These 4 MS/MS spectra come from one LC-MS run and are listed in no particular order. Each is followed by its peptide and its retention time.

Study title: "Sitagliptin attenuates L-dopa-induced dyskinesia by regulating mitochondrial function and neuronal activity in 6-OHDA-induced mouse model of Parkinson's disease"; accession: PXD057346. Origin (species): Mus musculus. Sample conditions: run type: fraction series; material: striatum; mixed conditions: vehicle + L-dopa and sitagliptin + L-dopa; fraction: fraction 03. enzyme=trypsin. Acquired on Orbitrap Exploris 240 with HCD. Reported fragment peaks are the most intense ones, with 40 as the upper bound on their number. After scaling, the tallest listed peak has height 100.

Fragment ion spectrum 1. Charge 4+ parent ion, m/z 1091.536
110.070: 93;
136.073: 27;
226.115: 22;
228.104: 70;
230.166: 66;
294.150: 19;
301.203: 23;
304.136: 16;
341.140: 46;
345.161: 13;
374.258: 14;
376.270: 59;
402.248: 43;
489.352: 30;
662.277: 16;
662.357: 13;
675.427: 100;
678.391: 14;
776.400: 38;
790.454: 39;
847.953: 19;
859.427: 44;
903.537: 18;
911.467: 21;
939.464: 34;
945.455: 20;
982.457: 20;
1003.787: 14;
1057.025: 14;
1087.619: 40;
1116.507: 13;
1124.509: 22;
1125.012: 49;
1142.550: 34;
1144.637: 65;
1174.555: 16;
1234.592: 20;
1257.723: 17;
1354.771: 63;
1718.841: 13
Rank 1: [TMT6plex]-ATPYNYPVPVRDDGN[Deamidated]M[Oxidation]PDVPSHPQDPLGPSLDWLK[TMT6plex], good or [TMT6plex]-ATPYNYPVPVRDDGNM[Oxidation]PDVPSHPQDPLGPSLDWLK[TMT6plex] selected as M+1, speculative
Either deamidation, or the instrument picked a heavier isotope.
Ion assignments, taking the likeliest candidate:
110.07: immonium H
136.07: immonium Y
226.12: int PQ
230.17: cleaved tag
301.20: b1
341.14: int PQD
374.26: a2
376.27: y1
402.25: b2
489.35: y2
662.28: int PSHPQD
662.36: b4
675.43: y3
776.40: b5
790.45: y4
847.95: y13^2+
859.43: b13^2+
903.54: y5
911.47: a6
939.46: b6
945.46: b15^2+
1003.79: b25^3+
1087.62: y7
1125.01: b18^2+
1144.64: y8
1234.59: y31^3+
1257.72: y9
1354.77: y10
tR = 97.3 min

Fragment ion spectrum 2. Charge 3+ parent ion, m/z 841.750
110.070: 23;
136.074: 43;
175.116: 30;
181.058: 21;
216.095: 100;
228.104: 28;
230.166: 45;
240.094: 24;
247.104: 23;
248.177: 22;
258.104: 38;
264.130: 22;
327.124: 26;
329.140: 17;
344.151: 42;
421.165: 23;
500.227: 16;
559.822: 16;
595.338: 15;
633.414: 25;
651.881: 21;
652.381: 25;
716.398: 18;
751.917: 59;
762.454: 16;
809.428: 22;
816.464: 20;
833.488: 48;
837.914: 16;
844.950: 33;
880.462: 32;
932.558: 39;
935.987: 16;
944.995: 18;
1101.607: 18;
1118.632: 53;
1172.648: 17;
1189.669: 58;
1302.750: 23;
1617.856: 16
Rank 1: SQQYEQAADAELAWVAETK[TMT6plex]R, firm
Ion assignments:
136.07: immonium Y
175.12: y1
216.10: b2
230.17: cleaved tag
240.09: int EQ-H2O
258.10: int EQ
327.12: b3-NH3
329.14: int EQA
344.15: b3
421.17: int QYE
559.82: y7^2+
595.34: y8^2+
633.41: y3
651.88: y9^2+
652.38: y9^2+ 13C
716.40: y10^2+
751.92: y11^2+
762.45: y4
809.43: y12^2+
816.46: y5-NH3
833.49: y5
844.95: y13^2+
880.46: y14^2+
932.56: y6
935.99: y15-NH3^2+
1101.61: y7-NH3
1118.63: y7
1172.65: y8-NH3
1189.67: y8
1302.75: y9
1617.86: y12
tR = 71.6 min

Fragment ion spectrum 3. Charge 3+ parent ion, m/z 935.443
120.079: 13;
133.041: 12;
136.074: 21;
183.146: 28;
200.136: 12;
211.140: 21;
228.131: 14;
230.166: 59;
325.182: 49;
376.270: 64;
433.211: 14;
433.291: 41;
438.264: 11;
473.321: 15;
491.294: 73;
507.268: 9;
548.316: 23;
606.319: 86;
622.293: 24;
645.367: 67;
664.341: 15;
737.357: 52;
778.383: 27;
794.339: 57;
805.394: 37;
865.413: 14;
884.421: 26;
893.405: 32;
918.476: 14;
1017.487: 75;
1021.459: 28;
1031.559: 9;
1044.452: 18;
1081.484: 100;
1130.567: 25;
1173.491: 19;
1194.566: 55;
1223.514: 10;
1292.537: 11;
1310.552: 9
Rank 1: [TMT6plex]-LM[Oxidation]SSNSTDLPLNIEC[Carbamidomethyl]FMN[Deamidated]DK[TMT6plex], firm
Ion assignments:
120.08: immonium F
133.04: immonium C(cam)
183.15: int LP-CO
200.14: int LN-CO
211.14: int LP
228.13: int LN
230.17: cleaved tag
325.18: int PLN
376.27: y1
438.26: int LPLN
491.29: y2
606.32: y3
664.34: b4
737.36: y4
778.38: b5
865.41: b6
884.42: y5
1017.49: b8-CH4SO
1044.45: y6
1081.48: b8
1130.57: b9-CH4SO
1173.49: y7
1194.57: b9
tR = 106.3 min

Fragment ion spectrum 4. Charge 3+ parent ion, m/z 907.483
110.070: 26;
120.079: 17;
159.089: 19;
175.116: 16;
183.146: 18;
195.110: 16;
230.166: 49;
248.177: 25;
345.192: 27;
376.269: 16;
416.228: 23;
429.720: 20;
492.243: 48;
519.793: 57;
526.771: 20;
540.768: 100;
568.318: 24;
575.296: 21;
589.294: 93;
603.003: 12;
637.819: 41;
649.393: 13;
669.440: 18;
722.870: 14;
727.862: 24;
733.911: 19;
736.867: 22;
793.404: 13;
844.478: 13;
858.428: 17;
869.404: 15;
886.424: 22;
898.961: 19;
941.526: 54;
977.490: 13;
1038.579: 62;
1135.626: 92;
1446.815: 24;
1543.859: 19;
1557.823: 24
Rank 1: [TMT6plex]-N[Deamidated]RPC[Carbamidomethyl]QPPPPPTLPPPSLATPLSR, firm
Ion assignments:
175.12: y1
195.11: int PP
230.17: cleaved tag
345.19: b1
492.24: b6^2+
519.79: y10^2+
540.77: b7^2+
568.32: y11^2+
589.29: b8^2+
637.82: b9^2+
727.86: b11-H2O^2+
736.87: b11^2+
793.40: b12^2+
844.48: y8
858.43: a5
869.40: b5-NH3
886.42: b5
941.53: y9
1038.58: y10
1135.63: y11
1446.82: y14
1543.86: y15
tR = 73.5 min